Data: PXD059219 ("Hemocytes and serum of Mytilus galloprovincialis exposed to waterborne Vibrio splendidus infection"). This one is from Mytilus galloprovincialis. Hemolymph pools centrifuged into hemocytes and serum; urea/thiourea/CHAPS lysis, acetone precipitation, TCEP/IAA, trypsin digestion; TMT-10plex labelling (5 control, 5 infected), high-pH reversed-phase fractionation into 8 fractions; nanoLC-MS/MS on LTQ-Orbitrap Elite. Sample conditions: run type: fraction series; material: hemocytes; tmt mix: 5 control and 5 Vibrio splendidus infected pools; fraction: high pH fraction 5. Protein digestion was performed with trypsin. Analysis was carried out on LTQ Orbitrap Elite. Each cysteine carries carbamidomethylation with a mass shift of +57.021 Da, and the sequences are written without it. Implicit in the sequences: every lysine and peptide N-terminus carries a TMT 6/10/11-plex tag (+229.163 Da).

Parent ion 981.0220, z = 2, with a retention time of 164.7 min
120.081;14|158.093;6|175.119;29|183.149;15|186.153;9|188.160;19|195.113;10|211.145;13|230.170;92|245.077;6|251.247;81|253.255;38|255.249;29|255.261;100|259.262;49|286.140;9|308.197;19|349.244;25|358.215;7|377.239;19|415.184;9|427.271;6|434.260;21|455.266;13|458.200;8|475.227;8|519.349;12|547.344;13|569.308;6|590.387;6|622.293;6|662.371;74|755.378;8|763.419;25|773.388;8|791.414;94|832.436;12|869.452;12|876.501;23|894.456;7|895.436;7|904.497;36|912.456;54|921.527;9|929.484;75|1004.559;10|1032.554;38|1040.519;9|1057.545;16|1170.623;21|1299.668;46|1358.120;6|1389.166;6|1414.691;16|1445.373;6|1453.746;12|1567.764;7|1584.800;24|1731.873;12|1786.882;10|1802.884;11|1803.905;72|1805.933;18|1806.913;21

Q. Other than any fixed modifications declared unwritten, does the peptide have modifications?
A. No, none.

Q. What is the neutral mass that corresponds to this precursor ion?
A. 1960.029 Da = 2 × (m/z − 1.00728).

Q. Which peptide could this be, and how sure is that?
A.
1. FGLDEIQPPIFNGER, 0.99

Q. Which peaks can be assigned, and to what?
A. 175.119 y1, 475.227 y4, 622.293 y5, 832.436 y7, 929.484 y8, 1057.545 y9, 1170.623 y10, 1299.668 y11, 1414.691 y12, 1584.800 y14, 377.239 b1, 434.260 b2, 547.344 b3, 662.371 b4, 791.414 b5, 904.497 b6, 1032.554 b7, 158.093 y1-NH3, 458.200 y4-NH3, 912.456 y8-NH3, 1040.519 y9-NH3, 1567.764 y14-NH3, 349.244 a1, 519.349 a3, 763.419 a5, 876.501 a6, 1004.559 a7, 183.149 PI-CO internal, 195.113 PP internal, 211.145 PI internal, 245.077 DE internal, 286.140 GLD internal, 308.197 PPI internal, 358.215 PIF internal, 415.184 GLDE internal, 455.266 PPIF internal, 569.308 PPIFN internal, 120.081 immonium F, 230.170 intact tag

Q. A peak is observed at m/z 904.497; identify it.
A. At m/z 904.497 the ion is b6, which denotes the first 6 residues (FGLDEI), charge 1+.

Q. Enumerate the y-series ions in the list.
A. y1, y4, y5, y7, y8, y9, y10, y11, y12 and y14.

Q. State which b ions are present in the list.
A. b1, b2, b3, b4, b5, b6 and b7.